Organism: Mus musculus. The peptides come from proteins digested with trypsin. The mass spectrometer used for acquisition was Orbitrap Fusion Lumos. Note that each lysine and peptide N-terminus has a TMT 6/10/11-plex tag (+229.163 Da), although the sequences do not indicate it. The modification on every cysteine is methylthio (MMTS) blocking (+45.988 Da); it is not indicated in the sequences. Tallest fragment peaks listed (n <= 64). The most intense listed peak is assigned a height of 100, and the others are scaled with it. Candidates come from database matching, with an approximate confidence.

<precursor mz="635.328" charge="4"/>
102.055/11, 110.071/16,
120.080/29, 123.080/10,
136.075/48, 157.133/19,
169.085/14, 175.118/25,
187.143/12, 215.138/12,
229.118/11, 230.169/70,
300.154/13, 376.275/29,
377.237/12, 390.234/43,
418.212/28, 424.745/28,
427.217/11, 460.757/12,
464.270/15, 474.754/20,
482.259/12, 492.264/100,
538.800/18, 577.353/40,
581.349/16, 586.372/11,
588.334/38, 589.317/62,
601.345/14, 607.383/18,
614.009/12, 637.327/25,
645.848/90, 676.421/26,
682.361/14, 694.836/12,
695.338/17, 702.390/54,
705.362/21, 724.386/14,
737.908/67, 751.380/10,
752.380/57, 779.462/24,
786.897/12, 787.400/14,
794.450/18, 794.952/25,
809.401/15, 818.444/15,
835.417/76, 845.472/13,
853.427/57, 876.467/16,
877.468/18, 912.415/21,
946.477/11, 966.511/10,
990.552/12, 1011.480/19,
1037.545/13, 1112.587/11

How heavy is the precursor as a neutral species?
2537.283 Da. Working: subtract the proton mass 1.00728 from the m/z, then multiply by 4.

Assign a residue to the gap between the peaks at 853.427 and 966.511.
Peak-to-peak difference 113.084; matches leucine or isoleucine (L/I), residue mass 113.084.

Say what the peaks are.
immonium H 110.071
immonium F 120.080
immonium Y 136.075
y1+ 175.118
internal TL-CO 187.143
internal TL 215.138
internal ID 229.118
cleaved tag 230.169
internal AID 300.154
b1+ 377.237
y6++ 390.234
y7-H3PO4++ 424.745
a2+ 464.270
y8-H3PO4++ 482.259
b2+ 492.264
y9-H3PO4++ 538.800
y10-H3PO4++ 588.334
b3+ 589.317
y10++ 637.327
y11-H3PO4++ 645.848
y11++ 694.836
y11++ isotope 695.338
y12-H3PO4++ 702.390
a4+ 724.386
y13-H3PO4++ 737.908
y12++ 751.380
b4+ 752.380
y6+ 779.462
y13++ 786.897
y13++ isotope 787.400
y14-H3PO4++ 794.450
y14-H3PO4++ isotope 794.952
b5-H2O+ 835.417
b5+ 853.427
b6+ 966.511
b7+ 1037.545

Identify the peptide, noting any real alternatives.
{"FDPYTLAIDVLDS[Phospho]PHTIRR": "confident"}

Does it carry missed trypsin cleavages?
1 missed, following R18.

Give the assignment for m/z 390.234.
It is y6++ at m/z 390.234: the last 6 residues (PHTIRR), charge 2+.